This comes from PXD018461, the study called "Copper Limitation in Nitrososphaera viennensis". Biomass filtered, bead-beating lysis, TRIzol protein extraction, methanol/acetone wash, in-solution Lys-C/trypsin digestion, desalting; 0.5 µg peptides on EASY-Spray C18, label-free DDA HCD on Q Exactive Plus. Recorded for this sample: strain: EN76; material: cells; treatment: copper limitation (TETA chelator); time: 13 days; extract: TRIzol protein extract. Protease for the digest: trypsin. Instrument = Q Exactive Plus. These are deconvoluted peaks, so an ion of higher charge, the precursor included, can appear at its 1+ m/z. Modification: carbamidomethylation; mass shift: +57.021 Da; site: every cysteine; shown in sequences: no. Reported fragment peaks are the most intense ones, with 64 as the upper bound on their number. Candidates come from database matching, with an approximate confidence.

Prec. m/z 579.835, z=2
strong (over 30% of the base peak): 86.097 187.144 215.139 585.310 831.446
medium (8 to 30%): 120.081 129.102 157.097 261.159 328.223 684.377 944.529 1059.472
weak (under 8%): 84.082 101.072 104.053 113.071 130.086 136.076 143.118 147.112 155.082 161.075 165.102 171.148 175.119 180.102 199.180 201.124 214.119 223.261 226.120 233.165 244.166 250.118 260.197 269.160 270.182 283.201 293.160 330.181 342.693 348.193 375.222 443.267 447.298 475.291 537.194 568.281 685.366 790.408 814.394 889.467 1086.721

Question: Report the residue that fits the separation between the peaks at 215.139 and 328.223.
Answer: The spacing of 113.084 matches leucine or isoleucine (L/I), whose residue mass is 113.084.

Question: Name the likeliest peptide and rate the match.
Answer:
1. TLIFVPGANAR (prob. 99%)

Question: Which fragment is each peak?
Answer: 585.31 is y6, 215.14 is b2, 86.10 is immonium L/I, 187.14 is a2, 831.45 is y8, 328.22 is b3, 261.16 is internal IF, 684.38 is y7, 944.53 is y9, 120.08 is immonium F, 233.17 is internal IF-CO, 475.29 is b4, 568.28 is y6-NH3, 175.12 is y1, 447.30 is a4, 342.69 is y7++, 293.16 is y6++, 226.12 is internal PGA, 155.08 is internal PG

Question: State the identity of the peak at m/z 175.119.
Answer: m/z 175.119 represents y1, namely the last residue (R), charge 1+.

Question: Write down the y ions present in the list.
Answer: y1, y6, y7, y8 and y9.

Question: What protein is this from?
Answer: Putative citrate/ citryl-CoA lyase (citE, A0A060HMJ4), residues 5 to 15.